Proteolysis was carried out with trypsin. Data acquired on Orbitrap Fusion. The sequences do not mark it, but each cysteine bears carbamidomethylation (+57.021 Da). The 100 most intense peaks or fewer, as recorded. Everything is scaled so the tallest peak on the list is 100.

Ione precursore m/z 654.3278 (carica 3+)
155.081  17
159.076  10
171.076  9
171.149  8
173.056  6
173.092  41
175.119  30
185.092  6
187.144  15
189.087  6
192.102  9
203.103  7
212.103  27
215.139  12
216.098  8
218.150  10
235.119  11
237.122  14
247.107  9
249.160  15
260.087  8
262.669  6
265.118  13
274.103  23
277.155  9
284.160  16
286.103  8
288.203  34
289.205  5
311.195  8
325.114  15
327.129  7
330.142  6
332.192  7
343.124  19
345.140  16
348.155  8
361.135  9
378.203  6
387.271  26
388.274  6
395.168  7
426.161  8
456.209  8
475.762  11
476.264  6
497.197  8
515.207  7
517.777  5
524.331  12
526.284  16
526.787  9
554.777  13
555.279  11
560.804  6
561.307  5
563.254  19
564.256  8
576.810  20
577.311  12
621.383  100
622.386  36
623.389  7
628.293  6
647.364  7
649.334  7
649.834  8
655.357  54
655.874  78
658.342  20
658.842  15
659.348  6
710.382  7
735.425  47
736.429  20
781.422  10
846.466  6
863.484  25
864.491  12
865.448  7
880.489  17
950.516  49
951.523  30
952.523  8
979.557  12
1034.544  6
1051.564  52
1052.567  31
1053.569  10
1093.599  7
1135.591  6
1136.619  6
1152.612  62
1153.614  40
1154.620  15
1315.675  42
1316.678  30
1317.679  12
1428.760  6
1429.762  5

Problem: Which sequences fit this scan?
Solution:
#1 ATGDSTLYTTSQNPHVIR [0.99]

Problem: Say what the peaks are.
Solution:
ion	m/z
b2-H2O	155.081
int TG	159.076
int ST-H2O	171.076
int GD	173.056
b2	173.092
y1	175.119
int TT-H2O	185.092
int TL-CO	187.144
int ST	189.087
int TT	203.103
b3-H2O	212.103
int TL	215.139
int SQ	216.098
int PH	235.119
int YT-CO	237.122
int YT-H2O	247.107
int LY-CO	249.160
int GDS	260.087
y4++	262.669
int YT	265.118
int TGD	274.103
int LY	277.155
y2	288.203
y2 isotope	289.205
y5++	311.195
b4-H2O	327.129
int SQN	330.142
b4	345.140
int TGDS	361.135
int TLY	378.203
y3	387.271
y3 isotope	388.274
y8++	475.762
y8++ isotope	476.264
b6-H2O	515.207
y9-NH3++	517.777
y4	524.331
y9++	526.284
y9++ isotope	526.787
y10++	576.810
y10++ isotope	577.311
y5	621.383
y5 isotope	622.386
y5 2nd isotope	623.389
b7-H2O	628.293
y11-H2O++	649.334
y11-NH3++	649.834
y11++	658.342
y11++ isotope	658.842
y11++ 2nd isotope	659.348
y6	735.425
y6 isotope	736.429
y7-NH3	846.466
y7	863.484
y7 isotope	864.491
y8	950.516
y8 isotope	951.523
y8 2nd isotope	952.523
y9-NH3	1034.544
y9	1051.564
y9 isotope	1052.567
y9 2nd isotope	1053.569
y10-NH3	1135.591
y10	1152.612
y10 isotope	1153.614
y10 2nd isotope	1154.620
y11	1315.675
y11 isotope	1316.678
y11 2nd isotope	1317.679
y12	1428.760
y12 isotope	1429.762

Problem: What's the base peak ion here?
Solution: The peak at m/z 621.383 is the ion y5, which here means the last 5 residues (PHVIR), charge 1+.

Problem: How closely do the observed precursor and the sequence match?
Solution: Theory gives m/z 654.3289; the error is then -1.8 ppm.